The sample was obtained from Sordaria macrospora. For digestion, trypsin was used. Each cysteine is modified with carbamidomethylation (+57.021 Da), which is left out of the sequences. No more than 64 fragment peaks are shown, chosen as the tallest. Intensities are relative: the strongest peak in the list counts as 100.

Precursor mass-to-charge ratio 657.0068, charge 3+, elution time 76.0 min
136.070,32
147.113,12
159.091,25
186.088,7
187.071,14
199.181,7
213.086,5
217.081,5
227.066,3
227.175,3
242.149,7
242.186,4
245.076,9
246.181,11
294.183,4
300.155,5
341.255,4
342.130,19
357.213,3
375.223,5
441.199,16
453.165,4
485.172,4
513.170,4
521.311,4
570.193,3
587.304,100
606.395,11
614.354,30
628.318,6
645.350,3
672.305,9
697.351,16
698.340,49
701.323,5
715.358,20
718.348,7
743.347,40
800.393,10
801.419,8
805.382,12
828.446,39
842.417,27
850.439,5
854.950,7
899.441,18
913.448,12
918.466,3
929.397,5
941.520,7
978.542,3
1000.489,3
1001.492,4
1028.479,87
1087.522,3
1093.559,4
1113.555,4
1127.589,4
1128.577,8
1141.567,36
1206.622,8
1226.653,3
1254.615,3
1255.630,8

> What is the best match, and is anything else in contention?
DWRDVAVGELLQPDEVK
Chance of being right: 99%

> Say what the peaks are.
147.113 y1 | 159.091 imm(W) | 187.071 int GE | 199.181 int LL-CO | 213.086 int PD | 217.081 int DE-CO | 227.066 int DE-H2O | 227.175 int LL | 242.149 int LQ | 245.076 int DE | 246.181 y2 | 300.155 int GEL | 342.130 int PDE | 357.213 y3-H2O | 375.223 y3 | 441.199 int PDEV | 587.304 y5 | 672.305 b5 | 697.351 y6-H2O | 698.340 y6-NH3 | 715.358 y6 | 743.347 b6 | 828.446 y7 | 842.417 b7 | 899.441 b8 | 941.520 y8 | 1000.489 a9 | 1001.492 a9 13C | 1028.479 b9 | 1127.589 y10 | 1141.567 b10 | 1226.653 y11

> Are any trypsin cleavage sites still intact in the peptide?
1 (after R3).

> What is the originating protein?
Protein SDS23 (SMACR_03525, A0A8S9A3Z6), residues 112 to 128.